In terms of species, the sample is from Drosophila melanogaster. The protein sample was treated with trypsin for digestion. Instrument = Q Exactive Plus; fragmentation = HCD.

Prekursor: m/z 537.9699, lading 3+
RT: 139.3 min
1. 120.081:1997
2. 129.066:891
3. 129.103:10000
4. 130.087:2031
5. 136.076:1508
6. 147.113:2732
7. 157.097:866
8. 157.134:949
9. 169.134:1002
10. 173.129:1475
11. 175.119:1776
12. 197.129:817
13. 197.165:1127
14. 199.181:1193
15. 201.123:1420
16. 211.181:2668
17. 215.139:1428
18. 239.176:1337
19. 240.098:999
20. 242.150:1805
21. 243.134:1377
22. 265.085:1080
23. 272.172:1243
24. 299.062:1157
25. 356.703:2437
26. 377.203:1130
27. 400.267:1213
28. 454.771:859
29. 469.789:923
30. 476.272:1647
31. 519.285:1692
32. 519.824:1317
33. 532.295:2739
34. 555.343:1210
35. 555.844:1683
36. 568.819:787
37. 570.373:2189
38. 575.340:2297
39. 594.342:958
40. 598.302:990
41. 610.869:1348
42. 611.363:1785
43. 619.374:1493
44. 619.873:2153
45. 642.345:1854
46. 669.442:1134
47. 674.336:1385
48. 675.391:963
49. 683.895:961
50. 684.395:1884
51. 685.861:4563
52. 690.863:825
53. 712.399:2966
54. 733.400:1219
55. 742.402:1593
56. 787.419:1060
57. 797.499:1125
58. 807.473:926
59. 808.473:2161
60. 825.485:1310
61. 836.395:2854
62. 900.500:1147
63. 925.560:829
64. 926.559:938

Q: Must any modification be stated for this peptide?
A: No modifications to list.

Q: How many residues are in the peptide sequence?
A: It has 14 residues.

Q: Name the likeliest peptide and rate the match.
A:
#1 KLSTEDLLHVVTEK - 0.99

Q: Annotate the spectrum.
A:
  147.113 y1
  377.203 y3
  476.272 y4
  575.340 y5
  712.399 y6
  356.703 y6++
  825.485 y7
  469.789 y8++
  642.345 y11++
  685.861 y12++
  742.402 y13++
  674.336 b6
  787.419 b7
  900.500 b8
  519.285 b9++
  568.819 b10++
  733.400 b13++
  129.103 y1-H2O
  130.087 y1-NH3
  807.473 y7-H2O
  532.295 parent-NH3+++
Likely also present: GALEQAIQQVGIKPR [z=3] - b2 129.066, y1 175.119, b3 242.150, y2 272.172, y3 400.267, y5 570.373, y6 669.442, y7 797.499, y8 925.560